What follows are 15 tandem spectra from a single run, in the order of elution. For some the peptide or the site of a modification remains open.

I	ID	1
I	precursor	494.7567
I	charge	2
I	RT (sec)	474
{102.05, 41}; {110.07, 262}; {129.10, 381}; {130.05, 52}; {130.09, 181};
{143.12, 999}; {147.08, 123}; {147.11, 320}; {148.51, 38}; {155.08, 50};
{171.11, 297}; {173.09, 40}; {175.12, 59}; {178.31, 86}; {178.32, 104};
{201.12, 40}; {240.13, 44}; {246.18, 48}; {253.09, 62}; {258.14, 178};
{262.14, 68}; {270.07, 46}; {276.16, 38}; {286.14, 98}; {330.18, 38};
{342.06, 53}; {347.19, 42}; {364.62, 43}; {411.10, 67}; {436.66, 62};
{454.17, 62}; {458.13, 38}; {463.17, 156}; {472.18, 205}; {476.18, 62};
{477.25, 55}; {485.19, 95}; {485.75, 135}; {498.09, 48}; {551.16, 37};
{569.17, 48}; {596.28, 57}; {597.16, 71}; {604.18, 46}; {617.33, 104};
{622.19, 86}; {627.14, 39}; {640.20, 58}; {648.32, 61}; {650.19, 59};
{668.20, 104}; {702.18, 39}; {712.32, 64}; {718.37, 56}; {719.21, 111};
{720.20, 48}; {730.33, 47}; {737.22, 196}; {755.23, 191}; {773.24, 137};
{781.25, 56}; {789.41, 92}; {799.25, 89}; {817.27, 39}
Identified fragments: 129.10 = y1-H2O; 130.09 = y1-NH3; 147.11 = y1; 262.14 = y2; 485.75 = prec-H2O 2+; 596.28 = b7-H2O; 617.33 = y6; 718.37 = y7; 789.41 = y8
Sequence: QAATGNAIDK
Certainty: 0.90
Other possibilities: nothing close
Modified residues: none | Intensity explained: 21% | Measured neutral mass: 987.499 Da

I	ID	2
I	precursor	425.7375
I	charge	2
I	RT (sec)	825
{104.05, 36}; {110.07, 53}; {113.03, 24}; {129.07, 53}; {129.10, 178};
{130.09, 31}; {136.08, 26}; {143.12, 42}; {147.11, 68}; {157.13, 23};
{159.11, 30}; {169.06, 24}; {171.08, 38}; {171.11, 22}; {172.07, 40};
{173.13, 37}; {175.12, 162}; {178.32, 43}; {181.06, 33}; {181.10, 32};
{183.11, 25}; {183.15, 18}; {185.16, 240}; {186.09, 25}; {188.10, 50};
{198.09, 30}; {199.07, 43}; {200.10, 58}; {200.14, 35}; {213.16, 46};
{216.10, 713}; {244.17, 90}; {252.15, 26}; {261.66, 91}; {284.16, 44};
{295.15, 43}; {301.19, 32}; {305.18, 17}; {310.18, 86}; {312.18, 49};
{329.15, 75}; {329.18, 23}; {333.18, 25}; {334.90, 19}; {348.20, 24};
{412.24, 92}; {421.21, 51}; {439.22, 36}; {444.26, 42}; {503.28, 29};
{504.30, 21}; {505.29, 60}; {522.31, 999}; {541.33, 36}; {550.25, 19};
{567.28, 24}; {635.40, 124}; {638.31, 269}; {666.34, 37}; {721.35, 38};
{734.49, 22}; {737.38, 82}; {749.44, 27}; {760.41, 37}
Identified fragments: 129.10 = y1-H2O; 130.09 = y1-NH3; 136.08 = imm(Y); 147.11 = y1; 185.16 = a2; 213.16 = b2; 310.18 = y2; 421.21 = y3-H2O; 439.22 = y3; 550.25 = y4-NH3; 567.28 = y4; 638.31 = y5; 737.38 = y6
Sequence: LVAQEYK
Certainty: 0.98
Other possibilities: nothing close
Modified residues: none | Intensity explained: 23% | Measured neutral mass: 849.460 Da

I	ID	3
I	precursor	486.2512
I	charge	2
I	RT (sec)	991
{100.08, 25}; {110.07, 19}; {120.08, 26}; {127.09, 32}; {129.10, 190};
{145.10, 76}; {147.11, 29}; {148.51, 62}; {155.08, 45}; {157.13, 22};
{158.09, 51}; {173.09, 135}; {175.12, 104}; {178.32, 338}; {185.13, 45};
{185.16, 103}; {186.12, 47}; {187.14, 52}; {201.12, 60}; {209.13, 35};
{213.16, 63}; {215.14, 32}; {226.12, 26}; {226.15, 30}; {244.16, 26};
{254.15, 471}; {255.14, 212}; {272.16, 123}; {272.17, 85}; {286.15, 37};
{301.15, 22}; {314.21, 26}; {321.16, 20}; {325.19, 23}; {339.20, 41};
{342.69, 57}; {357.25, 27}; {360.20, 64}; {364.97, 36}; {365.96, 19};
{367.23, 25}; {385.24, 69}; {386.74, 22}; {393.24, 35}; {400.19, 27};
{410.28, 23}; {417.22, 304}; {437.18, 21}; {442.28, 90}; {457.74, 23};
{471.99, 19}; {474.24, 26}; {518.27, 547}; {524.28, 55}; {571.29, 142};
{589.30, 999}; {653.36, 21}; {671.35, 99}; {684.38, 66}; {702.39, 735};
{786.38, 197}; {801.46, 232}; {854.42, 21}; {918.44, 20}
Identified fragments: 120.08 = imm(F); 158.09 = y1-NH3; 175.12 = y1; 186.12 = b2; 301.15 = b3; 321.16 = y2-NH3; 457.74 = y7 2+; 524.28 = y4; 671.35 = y5; 786.38 = y6
Sequence: GKDFSVYR
Certainty: 0.85
Other possibilities: other, probability 0.15
Modified residues: none | Intensity explained: 10% | Measured neutral mass: 970.488 Da

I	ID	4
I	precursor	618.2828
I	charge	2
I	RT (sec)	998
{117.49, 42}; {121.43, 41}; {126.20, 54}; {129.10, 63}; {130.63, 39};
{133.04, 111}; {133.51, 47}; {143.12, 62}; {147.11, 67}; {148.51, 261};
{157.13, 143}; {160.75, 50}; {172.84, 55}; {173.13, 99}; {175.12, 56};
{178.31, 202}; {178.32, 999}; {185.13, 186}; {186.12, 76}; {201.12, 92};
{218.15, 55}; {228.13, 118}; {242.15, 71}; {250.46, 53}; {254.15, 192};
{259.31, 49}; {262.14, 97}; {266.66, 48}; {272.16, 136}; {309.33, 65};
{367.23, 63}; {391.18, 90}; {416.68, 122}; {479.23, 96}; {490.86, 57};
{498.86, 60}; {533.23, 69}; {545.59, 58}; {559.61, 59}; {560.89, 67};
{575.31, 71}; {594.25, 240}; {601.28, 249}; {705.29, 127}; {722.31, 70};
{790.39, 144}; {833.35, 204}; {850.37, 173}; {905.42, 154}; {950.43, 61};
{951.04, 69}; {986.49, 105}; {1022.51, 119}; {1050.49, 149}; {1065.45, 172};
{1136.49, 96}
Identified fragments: 129.10 = y1-H2O; 133.04 = imm(C(cam)); 143.12 = a2; 147.11 = y1; 201.12 = y2-NH3; 218.15 = y2; 533.23 = y9 2+; 790.39 = y7; 905.42 = y8; 1065.45 = y9; 1136.49 = y10
Sequence: VAC[Carbamidomethyl]DSEQDLAK
Certainty: 0.90
Other possibilities: nothing close
Modified residues: carbamidomethylation on C3 | Intensity explained: 17% | Measured neutral mass: 1234.551 Da

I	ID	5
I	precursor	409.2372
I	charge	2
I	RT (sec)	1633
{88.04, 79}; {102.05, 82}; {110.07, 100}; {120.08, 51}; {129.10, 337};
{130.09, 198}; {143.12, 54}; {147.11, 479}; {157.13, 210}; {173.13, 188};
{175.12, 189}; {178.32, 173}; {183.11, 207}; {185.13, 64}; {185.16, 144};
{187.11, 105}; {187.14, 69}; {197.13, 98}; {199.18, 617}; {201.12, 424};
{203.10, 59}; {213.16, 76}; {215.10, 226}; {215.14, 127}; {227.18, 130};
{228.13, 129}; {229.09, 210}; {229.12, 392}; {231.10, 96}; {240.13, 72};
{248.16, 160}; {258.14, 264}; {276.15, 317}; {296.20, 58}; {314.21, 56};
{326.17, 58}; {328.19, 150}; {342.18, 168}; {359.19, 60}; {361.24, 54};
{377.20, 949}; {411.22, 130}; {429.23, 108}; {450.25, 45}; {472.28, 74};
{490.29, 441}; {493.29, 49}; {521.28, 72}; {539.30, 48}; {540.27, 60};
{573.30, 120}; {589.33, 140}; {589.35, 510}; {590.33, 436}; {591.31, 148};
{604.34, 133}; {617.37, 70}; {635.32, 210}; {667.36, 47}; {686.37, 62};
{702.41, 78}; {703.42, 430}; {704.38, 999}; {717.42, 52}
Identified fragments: 88.04 = imm(D); 102.05 = imm(E); 129.10 = y1-H2O; 130.09 = y1-NH3; 147.11 = y1; 185.16 = internal VI-CO; 187.11 = internal DV-CO; 187.14 = internal IT-CO; 197.13 = internal IT-H2O; 201.12 = a2; 203.10 = internal TE-CO; 213.16 = internal VI; 215.10 = internal DV; 215.14 = internal IT; 229.12 = b2; 231.10 = internal TE; 258.14 = y2-H2O; 276.15 = y2; 296.20 = internal VIT-H2O; 314.21 = internal VIT; 328.19 = b3; 359.19 = y3-H2O; 377.20 = y3; 429.23 = internal DVIT; 472.28 = y4-H2O; 490.29 = y4; 589.35 = y5; 686.37 = y6-H2O; 704.38 = y6
Sequence: IDVITEK
Certainty: 0.95
Other possibilities: nothing close
Modified residues: none | Intensity explained: 58% | Measured neutral mass: 816.460 Da

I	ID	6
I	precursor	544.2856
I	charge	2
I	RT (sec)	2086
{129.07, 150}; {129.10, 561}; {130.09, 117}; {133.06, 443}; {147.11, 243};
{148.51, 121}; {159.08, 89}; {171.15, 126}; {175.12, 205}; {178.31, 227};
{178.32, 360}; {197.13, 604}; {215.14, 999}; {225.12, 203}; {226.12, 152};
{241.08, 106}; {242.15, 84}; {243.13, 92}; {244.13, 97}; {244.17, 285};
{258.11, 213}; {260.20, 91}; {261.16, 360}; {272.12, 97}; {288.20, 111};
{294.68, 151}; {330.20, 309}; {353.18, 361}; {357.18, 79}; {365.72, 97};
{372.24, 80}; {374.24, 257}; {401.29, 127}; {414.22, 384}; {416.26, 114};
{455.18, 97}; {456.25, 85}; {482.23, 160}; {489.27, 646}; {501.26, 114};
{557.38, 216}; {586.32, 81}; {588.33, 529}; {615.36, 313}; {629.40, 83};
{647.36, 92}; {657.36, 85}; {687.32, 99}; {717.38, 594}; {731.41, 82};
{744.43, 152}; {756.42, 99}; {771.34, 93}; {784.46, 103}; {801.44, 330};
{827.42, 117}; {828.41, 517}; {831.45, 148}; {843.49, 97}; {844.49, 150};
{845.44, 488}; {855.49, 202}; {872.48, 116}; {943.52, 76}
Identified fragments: 129.10 = y1-H2O; 130.09 = y1-NH3; 147.11 = y1; 215.14 = a2; 225.12 = b2-H2O; 242.15 = internal IQ; 243.13 = b2; 244.13 = y2-NH3; 261.16 = y2; 353.18 = b3-H2O; 357.18 = internal QEV; 374.24 = y3; 414.22 = y7-H2O 2+; 482.23 = b4-H2O; 489.27 = y4; 588.33 = y5; 717.38 = y6; 828.41 = y7-NH3; 845.44 = y7
Sequence: EIQEVDLNK
Certainty: 0.99
Other possibilities: nothing close
Modified residues: none | Intensity explained: 48% | Measured neutral mass: 1086.557 Da
Likely interfering peptide: AGENC[Carbamidomethyl]GVLLR, 2+, precursor 544.78. Ions: 129.07 = b2; 175.12 = y1; 258.11 = b3; 288.20 = y2; 401.29 = y3; 557.38 = y5; 831.45 = y7

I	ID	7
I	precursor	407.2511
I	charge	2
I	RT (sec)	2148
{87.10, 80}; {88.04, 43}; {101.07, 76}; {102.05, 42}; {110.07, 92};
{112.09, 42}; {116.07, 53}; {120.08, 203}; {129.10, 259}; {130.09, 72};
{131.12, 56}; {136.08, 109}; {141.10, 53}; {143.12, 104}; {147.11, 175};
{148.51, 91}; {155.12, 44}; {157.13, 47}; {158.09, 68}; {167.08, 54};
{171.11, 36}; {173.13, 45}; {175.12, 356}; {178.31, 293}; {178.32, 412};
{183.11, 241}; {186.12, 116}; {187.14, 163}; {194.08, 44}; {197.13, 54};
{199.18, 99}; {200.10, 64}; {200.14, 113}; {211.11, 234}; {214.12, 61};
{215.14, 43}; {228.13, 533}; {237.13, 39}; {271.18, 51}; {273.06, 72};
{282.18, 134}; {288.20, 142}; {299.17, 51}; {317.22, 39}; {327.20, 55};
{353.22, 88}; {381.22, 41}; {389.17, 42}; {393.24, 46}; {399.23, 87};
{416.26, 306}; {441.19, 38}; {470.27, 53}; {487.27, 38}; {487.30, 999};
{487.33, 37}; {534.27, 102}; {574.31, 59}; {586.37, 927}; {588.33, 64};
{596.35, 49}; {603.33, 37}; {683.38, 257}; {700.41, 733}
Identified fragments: 101.07 = imm(Q); 112.09 = imm(R-NH3); 143.12 = internal VA-CO; 158.09 = y1-NH3; 171.11 = internal VA; 175.12 = y1; 186.12 = internal NV-CO; 200.10 = internal AQ; 200.14 = a2; 211.11 = b2-NH3; 214.12 = internal NV; 228.13 = b2; 271.18 = y2-NH3; 288.20 = y2; 299.17 = internal VAQ; 327.20 = b3; 399.23 = y3-NH3; 416.26 = y3; 470.27 = y4-NH3; 487.30 = y4; 586.37 = y5; 683.38 = y6-NH3; 700.41 = y6
Sequence: LNVAQLR
Certainty: 0.98
Other possibilities: nothing close
Modified residues: none | Intensity explained: 59% | Measured neutral mass: 812.488 Da

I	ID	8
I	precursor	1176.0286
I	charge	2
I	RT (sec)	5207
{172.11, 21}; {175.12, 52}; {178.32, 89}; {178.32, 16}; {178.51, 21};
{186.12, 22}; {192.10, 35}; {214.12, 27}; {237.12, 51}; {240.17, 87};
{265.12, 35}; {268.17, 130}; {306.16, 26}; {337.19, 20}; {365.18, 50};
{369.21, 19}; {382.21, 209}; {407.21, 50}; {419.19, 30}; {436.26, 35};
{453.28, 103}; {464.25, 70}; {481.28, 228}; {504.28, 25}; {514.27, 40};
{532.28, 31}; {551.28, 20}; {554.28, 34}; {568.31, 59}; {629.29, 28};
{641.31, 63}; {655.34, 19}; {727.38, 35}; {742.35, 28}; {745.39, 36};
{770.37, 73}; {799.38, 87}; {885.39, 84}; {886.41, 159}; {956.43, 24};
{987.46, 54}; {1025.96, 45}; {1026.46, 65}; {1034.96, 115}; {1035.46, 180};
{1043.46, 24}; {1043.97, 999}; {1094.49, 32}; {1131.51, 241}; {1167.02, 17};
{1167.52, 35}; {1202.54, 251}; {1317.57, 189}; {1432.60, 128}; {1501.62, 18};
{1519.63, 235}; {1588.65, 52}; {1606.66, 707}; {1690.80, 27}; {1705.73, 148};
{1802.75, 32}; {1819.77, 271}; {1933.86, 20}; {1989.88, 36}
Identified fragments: -
Sequence: none found
Measured neutral mass: 2350.043 Da

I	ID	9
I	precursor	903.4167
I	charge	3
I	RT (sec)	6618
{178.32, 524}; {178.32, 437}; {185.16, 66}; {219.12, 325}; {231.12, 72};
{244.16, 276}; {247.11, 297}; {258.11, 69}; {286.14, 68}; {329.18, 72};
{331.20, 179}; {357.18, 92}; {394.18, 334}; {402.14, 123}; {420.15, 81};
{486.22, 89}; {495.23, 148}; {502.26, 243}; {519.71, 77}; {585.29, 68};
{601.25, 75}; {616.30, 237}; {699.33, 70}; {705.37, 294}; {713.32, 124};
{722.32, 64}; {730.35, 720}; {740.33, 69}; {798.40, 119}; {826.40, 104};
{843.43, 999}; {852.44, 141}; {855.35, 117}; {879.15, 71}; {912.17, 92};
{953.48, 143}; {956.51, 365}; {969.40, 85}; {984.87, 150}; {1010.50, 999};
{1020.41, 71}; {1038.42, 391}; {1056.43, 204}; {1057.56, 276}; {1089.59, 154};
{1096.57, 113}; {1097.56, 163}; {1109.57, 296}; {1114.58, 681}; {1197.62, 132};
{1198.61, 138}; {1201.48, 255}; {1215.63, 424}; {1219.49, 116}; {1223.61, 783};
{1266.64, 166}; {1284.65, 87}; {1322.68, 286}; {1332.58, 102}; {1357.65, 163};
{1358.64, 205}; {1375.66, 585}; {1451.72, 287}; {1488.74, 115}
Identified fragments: -
Sequence: no peptide assigned
Measured neutral mass: 2707.228 Da
Part of the spectrum fits: M[Oxidation]VFTSSADGGSYIC[Carbamidomethyl]TGTLLNNGNSPK, 3+, precursor 903.08. Ions: 244.16 = y2; 247.11 = b2; 331.20 = y3; 394.18 = b3; 495.23 = b4; 502.26 = y5; 616.30 = y6; 730.35 = y7; 740.33 = b7; 843.43 = y8; 855.35 = b8; 956.51 = y9; 969.40 = b10; 1056.43 = b11; 1057.56 = y10; 1114.58 = y11; 1215.63 = y12; 1219.49 = b12; 1332.58 = b13; 1375.66 = y13; 1488.74 = y14

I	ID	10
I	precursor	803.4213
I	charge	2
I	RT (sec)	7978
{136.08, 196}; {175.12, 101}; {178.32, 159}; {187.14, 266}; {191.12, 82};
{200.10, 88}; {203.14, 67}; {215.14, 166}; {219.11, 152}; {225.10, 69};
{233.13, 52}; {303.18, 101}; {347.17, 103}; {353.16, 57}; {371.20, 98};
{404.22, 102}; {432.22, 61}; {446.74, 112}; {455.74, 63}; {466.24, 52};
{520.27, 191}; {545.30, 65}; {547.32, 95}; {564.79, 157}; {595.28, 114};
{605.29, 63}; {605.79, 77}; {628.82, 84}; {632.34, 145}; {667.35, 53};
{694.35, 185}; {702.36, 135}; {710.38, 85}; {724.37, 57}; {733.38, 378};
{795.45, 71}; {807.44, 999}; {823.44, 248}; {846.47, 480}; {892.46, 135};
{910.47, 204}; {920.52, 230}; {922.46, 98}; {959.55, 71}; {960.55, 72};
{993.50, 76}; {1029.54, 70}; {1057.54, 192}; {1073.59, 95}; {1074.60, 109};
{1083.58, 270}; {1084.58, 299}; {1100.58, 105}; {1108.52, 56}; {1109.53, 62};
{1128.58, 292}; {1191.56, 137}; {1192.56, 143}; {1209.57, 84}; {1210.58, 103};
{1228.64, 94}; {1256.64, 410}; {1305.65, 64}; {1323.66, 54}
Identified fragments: 200.10 = internal AGA; 203.14 = y2; 347.17 = internal FAQ; 371.20 = b3; 446.74 = b10-H2O 2+; 455.74 = b10 2+; 520.27 = b11-H2O 2+; 564.79 = b12 2+; 628.82 = b13 2+; 667.35 = b7; 702.36 = b14 2+; 724.37 = b8; 795.45 = a9; 823.44 = b9; 892.46 = b10-H2O; 910.47 = b10; 922.46 = y9-NH3; 993.50 = y10-NH3; 1029.54 = a11; 1057.54 = b11; 1100.58 = a12; 1128.58 = b12; 1228.64 = a13; 1256.64 = b13
Sequence: DVRPAGAGVSFAQFAL
Certainty: 0.98
Other possibilities: nothing close
Modified residues: none | Intensity explained: 34% | Measured neutral mass: 1604.828 Da
Likely interfering peptide: SHQLEVLDADTLYLPYATSLR, 3+, precursor 802.42. Ions: 175.12 = y1; 225.10 = b2; 353.16 = b3; 466.24 = b4; 547.32 = y5; 595.28 = b5; 694.35 = b6; 710.38 = y6; 807.44 = b7; 920.52 = y8; 1083.58 = y9; 1108.52 = b10; 1209.57 = b11

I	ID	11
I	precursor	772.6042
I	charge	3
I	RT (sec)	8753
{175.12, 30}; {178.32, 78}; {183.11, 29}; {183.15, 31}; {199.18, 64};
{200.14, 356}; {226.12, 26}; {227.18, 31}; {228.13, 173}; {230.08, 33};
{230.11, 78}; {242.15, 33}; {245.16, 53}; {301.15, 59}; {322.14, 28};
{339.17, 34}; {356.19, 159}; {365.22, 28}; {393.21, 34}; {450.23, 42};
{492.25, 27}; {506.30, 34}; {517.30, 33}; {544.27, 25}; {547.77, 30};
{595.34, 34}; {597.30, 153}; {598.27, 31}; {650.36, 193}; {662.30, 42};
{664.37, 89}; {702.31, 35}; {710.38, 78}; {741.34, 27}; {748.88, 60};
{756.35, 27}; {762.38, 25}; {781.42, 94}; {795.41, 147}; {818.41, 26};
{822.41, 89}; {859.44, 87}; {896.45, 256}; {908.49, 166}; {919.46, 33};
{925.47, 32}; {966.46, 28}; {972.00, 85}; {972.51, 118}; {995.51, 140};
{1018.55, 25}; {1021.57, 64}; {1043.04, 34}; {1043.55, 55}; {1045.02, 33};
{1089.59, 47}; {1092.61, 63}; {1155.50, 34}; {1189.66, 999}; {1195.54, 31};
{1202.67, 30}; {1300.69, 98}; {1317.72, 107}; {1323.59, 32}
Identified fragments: -
Sequence: not identified
Measured neutral mass: 2314.791 Da
Part of the spectrum fits: DNPIQHLTM[Oxidation]EQVDAIFSSTR, 3+, precursor 773.37. Ions: 175.12 = y1; 230.08 = b2; 450.23 = y4; 597.30 = y5; 710.38 = y6; 781.42 = y7; 818.41 = b7; 896.45 = y8; 919.46 = b8; 995.51 = y9; 1195.54 = b10; 1323.59 = b11

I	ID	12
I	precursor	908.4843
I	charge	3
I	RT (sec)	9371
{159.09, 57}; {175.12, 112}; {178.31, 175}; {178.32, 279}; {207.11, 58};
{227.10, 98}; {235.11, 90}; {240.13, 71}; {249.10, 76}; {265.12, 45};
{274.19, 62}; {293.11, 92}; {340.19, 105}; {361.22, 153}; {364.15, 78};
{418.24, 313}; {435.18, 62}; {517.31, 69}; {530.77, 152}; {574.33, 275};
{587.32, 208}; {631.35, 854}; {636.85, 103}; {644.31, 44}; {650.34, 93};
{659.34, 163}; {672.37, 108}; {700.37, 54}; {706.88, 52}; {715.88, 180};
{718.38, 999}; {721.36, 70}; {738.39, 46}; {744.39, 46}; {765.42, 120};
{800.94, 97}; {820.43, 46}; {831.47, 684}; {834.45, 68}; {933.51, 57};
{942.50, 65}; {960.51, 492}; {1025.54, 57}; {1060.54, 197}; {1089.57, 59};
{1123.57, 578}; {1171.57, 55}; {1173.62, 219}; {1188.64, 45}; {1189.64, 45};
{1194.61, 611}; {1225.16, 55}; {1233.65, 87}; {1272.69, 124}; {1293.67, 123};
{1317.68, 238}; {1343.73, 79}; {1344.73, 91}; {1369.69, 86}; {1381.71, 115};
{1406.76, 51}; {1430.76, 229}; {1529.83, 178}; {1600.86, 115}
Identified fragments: 175.12 = y1; 207.11 = internal AY-CO; 227.10 = internal PE; 235.11 = internal AY; 240.13 = b3-H2O; 265.12 = internal YE-CO; 293.11 = internal YE; 340.19 = internal LPE; 364.15 = internal AYE; 574.33 = y6; 631.35 = y7; 650.34 = b13-H2O 2+; 659.34 = b13 2+; 700.37 = y8-H2O; 706.88 = b14-H2O 2+; 715.88 = b14 2+; 718.38 = y8; 765.42 = b15 2+; 800.94 = b16 2+; 831.47 = y9; 942.50 = y10-H2O; 960.51 = y10; 1123.57 = y11; 1188.64 = b12; 1189.64 = b12 M+1; 1194.61 = y12; 1233.65 = y24 2+; 1293.67 = y13; 1317.68 = b13; 1406.76 = y14; 1430.76 = b14; 1529.83 = b15; 1600.86 = b16
Sequence: GSLPEILAAHQAELVAYELSGSLAGAR
Certainty: 0.90
Other possibilities: nothing close
Modified residues: none | Intensity explained: 68% | Measured neutral mass: 2722.431 Da

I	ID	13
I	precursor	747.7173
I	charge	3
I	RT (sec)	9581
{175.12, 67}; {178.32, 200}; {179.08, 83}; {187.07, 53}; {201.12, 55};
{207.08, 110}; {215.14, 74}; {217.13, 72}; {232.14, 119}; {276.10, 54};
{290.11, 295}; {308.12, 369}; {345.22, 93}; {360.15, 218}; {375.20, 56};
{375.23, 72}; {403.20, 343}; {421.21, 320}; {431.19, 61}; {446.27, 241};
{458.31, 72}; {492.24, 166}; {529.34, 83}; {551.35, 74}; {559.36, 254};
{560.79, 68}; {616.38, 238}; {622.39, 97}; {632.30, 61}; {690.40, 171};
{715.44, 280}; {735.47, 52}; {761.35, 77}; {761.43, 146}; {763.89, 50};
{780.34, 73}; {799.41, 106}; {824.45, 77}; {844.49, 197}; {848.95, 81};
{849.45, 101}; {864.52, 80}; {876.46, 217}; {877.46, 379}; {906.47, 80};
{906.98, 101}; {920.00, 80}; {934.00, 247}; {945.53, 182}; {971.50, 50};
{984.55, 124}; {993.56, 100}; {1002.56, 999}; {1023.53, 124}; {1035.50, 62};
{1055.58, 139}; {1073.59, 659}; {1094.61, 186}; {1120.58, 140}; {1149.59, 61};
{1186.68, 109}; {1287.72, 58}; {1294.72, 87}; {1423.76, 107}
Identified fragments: -
Sequence: no reliable match
Measured neutral mass: 2240.130 Da
Part of the spectrum fits: ADLEM[Oxidation]QIESLTEELAYLKK, 3+, precursor 747.39. Ions: 187.07 = b2; 551.35 = y4; 622.39 = y5; 735.47 = y6; 864.52 = y7; 993.56 = y8; 1094.61 = y9; 1294.72 = y11; 1423.76 = y12

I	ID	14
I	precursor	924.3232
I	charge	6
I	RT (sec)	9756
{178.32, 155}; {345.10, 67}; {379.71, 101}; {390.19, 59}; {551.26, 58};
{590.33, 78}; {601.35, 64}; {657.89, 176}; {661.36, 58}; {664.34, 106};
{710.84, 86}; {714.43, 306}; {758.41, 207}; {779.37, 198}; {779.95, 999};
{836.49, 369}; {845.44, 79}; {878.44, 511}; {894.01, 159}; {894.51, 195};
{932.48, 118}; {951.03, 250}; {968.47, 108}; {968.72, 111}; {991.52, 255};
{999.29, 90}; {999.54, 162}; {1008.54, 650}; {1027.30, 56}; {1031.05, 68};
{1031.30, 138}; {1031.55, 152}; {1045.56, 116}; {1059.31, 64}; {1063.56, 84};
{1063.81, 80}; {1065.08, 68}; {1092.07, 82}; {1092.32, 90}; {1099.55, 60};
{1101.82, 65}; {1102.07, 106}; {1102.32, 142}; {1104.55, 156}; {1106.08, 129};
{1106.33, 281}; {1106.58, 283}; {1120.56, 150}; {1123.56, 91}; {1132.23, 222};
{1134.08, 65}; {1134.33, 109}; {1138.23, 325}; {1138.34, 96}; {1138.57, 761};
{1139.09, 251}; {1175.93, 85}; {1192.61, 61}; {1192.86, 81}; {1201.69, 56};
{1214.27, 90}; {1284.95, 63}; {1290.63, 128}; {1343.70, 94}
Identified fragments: -
Sequence: unidentified
Measured neutral mass: 5539.896 Da

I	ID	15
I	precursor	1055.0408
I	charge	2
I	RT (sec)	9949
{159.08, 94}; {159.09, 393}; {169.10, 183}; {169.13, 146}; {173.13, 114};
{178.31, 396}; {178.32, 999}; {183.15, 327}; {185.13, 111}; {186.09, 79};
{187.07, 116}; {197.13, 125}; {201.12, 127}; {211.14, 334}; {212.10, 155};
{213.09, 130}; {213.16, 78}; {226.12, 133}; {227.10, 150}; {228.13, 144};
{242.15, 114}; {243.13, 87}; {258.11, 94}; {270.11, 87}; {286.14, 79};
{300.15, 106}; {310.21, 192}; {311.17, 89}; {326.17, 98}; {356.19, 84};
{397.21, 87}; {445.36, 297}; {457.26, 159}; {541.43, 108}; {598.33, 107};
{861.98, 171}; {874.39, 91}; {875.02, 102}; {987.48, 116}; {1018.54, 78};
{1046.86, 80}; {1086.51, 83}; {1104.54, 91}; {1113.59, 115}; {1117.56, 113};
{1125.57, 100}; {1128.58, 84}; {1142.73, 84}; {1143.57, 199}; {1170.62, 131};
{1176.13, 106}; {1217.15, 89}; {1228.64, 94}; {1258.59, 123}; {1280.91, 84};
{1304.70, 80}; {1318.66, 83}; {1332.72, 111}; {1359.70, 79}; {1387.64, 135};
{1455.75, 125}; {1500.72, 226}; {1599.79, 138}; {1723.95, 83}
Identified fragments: 159.08 = a2; 187.07 = b2; 300.15 = b3; 397.21 = b4; 874.39 = y7; 987.48 = y8; 1143.57 = y10; 1258.59 = y11; 1387.64 = y12; 1500.72 = y13; 1599.79 = y14
Sequence: DALPLVLEDGVLNFSTDYK
Certainty: 0.99
Other possibilities: nothing close
Modified residues: none | Intensity explained: 15% | Measured neutral mass: 2108.067 Da

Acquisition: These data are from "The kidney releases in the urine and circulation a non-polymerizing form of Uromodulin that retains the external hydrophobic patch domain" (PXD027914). Experimental condition: organism: Homo sapiens; method: Orbitrap Fusion Lumos, trypsin digest, EThcD. The protein sample was treated with trypsin for digestion. Note that fragmentation was by HCD.